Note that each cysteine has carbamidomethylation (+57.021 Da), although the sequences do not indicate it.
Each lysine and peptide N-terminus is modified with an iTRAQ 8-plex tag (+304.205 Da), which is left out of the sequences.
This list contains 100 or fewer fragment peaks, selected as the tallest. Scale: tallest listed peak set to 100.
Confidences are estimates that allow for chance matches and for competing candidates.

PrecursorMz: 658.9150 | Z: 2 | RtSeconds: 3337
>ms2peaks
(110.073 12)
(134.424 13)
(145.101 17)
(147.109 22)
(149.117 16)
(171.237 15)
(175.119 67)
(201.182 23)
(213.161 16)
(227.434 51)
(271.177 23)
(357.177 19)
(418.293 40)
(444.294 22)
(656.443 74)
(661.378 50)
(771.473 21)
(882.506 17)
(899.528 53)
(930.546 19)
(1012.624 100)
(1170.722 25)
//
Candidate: IQDIVGVLR
Reliability: 99%
Error: +1.8 ppm | Matched intensity: 59% | Cleavages seen: 6 of 8 | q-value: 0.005 | Residues the ladder does not order: I4-V5, V7-L8
Peak labels: y1 at 175.12 | int IV at 213.16 | y2-NH3 at 271.18 | int QDI at 357.18 | b1 at 418.29 | y4 at 444.29 | y6 at 656.44 | b3 at 661.38 | y7 at 771.47 | y8-NH3 at 882.51 | y8 at 899.53 | b6 at 930.55

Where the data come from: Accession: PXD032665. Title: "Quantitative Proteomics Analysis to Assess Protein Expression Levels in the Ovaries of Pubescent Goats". Sample source (organism): Capra hircus. Cleavage enzyme: trypsin. Instrument = Q Exactive HF.